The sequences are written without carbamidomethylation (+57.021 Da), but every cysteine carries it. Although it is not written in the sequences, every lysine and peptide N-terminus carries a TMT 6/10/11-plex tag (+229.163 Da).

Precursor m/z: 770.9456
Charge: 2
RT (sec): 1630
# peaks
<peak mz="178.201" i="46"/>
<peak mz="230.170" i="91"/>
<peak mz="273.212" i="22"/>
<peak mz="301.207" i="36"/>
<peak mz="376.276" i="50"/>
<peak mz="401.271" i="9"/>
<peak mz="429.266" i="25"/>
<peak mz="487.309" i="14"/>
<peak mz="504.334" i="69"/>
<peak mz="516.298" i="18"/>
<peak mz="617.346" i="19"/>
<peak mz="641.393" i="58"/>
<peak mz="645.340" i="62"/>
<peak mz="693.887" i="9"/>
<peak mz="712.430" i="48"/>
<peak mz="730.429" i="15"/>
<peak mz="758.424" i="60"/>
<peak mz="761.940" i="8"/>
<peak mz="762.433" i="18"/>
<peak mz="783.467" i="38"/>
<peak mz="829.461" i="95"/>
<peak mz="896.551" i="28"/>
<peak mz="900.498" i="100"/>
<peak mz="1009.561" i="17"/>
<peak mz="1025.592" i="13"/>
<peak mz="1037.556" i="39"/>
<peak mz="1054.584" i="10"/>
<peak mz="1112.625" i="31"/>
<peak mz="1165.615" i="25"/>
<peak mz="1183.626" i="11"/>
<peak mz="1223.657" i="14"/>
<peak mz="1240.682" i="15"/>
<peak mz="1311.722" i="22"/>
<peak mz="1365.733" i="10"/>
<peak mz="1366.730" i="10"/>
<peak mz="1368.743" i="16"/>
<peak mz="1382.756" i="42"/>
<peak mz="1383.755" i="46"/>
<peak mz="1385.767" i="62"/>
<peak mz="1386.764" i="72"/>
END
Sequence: AQSELAAHQK
Posterior probability: 99%
Alternative assignments: nothing close
Mods: only the fixed ones | Precursor error: -0.5 ppm | Intensity explained: 74% | Bonds covered: 9 of 9 | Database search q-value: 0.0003 | From protein: Proteasome subunit alpha type-1 (Psma1, Q9R1P4) | Residues: 52-61 | Measured neutral mass: 1539.877 Da
Fragment ions: intact tag = 230.170; a1 = 273.212; b1 = 301.207; y1 = 376.276; a2 = 401.271; b2 = 429.266; y2-NH3 = 487.309; y2 = 504.334; b3 = 516.298; a4 = 617.346; y3 = 641.393; b4 = 645.340; y4 = 712.430; a5 = 730.429; b5 = 758.424; precursor-H2O(2+) = 761.940; precursor-NH3(2+) = 762.433; y5 = 783.467; b6 = 829.461; y6 = 896.551; b7 = 900.498; a8 = 1009.561; y7 = 1025.592; b8 = 1037.556; y8 = 1112.625; b9 = 1165.615; y9-NH3 = 1223.657; y9 = 1240.682

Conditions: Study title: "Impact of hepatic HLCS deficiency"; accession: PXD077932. Biological source: Mus musculus. Conditions of this sample: run type: fraction series; material: liver; genotype: Hlcs floxed; time: 24 h fasted; tmt mix: eGFP-injected control and iCre-injected Hlcs liver knockout; fraction: 14. The peptides come from proteins digested with trypsin. Acquisition details: instrument Orbitrap Fusion Lumos, fragmentation HCD.